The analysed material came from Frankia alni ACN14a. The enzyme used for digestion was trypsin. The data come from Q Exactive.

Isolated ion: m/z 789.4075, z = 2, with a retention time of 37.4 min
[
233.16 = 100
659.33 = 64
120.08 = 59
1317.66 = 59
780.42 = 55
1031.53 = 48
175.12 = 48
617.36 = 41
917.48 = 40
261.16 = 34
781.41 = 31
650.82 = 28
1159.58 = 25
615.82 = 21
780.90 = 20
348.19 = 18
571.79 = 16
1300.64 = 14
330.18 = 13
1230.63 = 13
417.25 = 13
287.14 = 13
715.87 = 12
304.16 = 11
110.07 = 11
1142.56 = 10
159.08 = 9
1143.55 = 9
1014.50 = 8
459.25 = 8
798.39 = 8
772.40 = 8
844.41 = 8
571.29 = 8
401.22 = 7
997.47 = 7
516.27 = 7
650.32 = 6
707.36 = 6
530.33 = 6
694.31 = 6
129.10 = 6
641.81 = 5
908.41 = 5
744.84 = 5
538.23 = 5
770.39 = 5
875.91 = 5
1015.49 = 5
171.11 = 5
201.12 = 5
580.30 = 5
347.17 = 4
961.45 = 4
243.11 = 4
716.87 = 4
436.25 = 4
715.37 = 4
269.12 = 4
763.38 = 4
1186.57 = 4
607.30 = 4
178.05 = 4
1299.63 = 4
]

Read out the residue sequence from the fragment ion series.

Precursor m/z = 789.4075, charge = 2+, neutral mass = 1576.800 Da.

Beginning at water plus a proton (19.018), read the y ions from the C-terminus:
y1 175.12: +156.10 = R
y2 304.16: +129.04 = E
y3 417.25: +113.09 = L/I
y4 530.33: +113.08 = L/I
y5 617.36: +87.03 = S
y6 780.42: +163.06 = Y
y7 917.48: +137.06 = H
y8 1031.53: +114.05 = N
y9 1159.58: +128.05 = Q
y10 1230.63: +71.05 = A
y11 1317.66: +87.03 = S
Between the last y ion and the whole peptide (MH+): 260.15 = a gap (could be F + L/I, in either order)

Take a proton (1.007) as the start and read the b series from the N-terminus:
b2 261.16: +260.15 = a gap (could be F + L/I, in either order)
b3 348.19: +87.03 = S
b? 798.39: +450.20 = an unread stretch
b? 961.45: +163.06 = Y

That gives <gap 260.15>SAQNHYSLLER; these steps do not settle the rest. Read L as L or I.

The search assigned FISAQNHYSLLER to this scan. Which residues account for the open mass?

- FI: calculated 260.152, observed 260.15
Calculated mass 1576.800 Da; observed 1576.800 Da.

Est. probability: 0.99
Ions assigned: 110.07 is imm(H) | 120.08 is imm(F) | 159.08 is internal-SA | 175.12 is y1 | 201.12 is internal-IS | 233.16 is a2 | 243.11 is internal-QN | 261.16 is b2 | 287.14 is y2-NH3 | 304.16 is y2 | 330.18 is b3-H2O | 348.19 is b3 | 417.25 is y3 | 459.25 is y7(2+) | 516.27 is y8(2+) | 530.33 is y4 | 571.29 is y9-H2O(2+) | 571.79 is y9-NH3(2+) | 580.30 is y9(2+) | 607.30 is y10-NH3(2+) | 615.82 is y10(2+) | 617.36 is y5 | 650.32 is y11-H2O(2+) | 650.82 is y11-NH3(2+) | 659.33 is y11(2+) | 707.36 is y12-NH3(2+) | 715.87 is y12(2+) | 770.39 is a7 | 780.42 is y6 | 780.90 is prec-NH3(2+) | 798.39 is b7 | 917.48 is y7 | 961.45 is b8 | 1014.50 is y8-NH3 | 1031.53 is y8 | 1142.56 is y9-NH3 | 1143.55 is b10-H2O | 1159.58 is y9 | 1230.63 is y10 | 1299.63 is y11-H2O | 1300.64 is y11-NH3 | 1317.66 is y11